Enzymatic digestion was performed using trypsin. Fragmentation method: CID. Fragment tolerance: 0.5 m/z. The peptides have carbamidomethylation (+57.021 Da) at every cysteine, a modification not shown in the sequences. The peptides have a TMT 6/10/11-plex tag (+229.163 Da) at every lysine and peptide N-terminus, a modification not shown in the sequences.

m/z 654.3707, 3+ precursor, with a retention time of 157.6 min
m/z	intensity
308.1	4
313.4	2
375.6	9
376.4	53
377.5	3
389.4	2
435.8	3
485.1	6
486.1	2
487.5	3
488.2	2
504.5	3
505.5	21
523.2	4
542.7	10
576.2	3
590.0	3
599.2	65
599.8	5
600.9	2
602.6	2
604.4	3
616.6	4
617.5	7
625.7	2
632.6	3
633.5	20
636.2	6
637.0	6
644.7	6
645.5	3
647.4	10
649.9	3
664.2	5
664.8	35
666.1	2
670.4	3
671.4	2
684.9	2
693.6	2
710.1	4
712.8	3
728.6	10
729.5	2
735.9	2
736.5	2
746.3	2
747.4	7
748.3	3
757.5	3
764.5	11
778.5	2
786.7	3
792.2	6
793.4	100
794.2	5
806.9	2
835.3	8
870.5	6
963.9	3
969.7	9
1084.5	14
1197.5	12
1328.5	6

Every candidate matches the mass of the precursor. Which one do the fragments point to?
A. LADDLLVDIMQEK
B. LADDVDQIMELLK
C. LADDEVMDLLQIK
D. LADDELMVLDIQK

A; LADDLLVDIMQEK.

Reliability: secure
Assigned peaks: {"376.4": "y1", "505.5": "y2", "633.5": "y3", "764.5": "y4", "757.5": "b5", "870.5": "b6", "969.7": "b7", "1084.5": "b8", "542.7": "b8(2+)", "1197.5": "b9", "599.2": "b9(2+)", "664.8": "b10(2+)", "793.4": "b12(2+)", "377.5": "y1 isotope"}